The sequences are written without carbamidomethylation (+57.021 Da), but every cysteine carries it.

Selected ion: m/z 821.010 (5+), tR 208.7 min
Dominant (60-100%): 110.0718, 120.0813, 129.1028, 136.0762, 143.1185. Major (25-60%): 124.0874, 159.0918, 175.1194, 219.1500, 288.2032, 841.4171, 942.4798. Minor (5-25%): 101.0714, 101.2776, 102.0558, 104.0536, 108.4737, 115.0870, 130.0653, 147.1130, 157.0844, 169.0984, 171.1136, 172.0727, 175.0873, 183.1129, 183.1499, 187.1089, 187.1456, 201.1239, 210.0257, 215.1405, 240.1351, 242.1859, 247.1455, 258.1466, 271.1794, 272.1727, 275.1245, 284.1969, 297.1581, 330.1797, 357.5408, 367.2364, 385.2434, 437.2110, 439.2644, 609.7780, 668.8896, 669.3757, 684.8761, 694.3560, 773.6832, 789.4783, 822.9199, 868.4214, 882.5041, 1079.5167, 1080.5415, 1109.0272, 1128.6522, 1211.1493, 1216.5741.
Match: GILTLKYPMEHGIITNWDDMEKIWHHTFYNELR
Conf.: 90%
Chemical formula: C189H278N48O51S2; Bonds covered: 11 of 32; Neutral mass: 4100.014 Da
Labelled peaks:
y1: 175.1194
y2: 288.2032
y5: 694.3560
y6: 841.4171
y7: 942.4798
y8: 1079.5167
y9: 1216.5741
b2: 171.1136
b3: 284.1969
b4: 385.2434
b7: 789.4783
y2-NH3: 271.1794
b4-H2O: 367.2364
a2: 143.1185
int LT-CO: 187.1456
int LT: 215.1405
int EK-H2O: 240.1351
int LK: 242.1859
int EK: 258.1466
int HH: 275.1245
int EHGI: 437.2110
immonium E: 102.0558
immonium M: 104.0536
immonium H: 110.0718
immonium F: 120.0813
immonium Y: 136.0762
immonium W: 159.0918

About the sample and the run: The specimen is from Homo sapiens. The sample: material: peripheral blood mononuclear cells; treatment: untreated control; extract: cytoplasmic proteins; method: LC-MS/MS, Q Exactive. The protease here was trypsin. Fragmentation was carried out by HCD.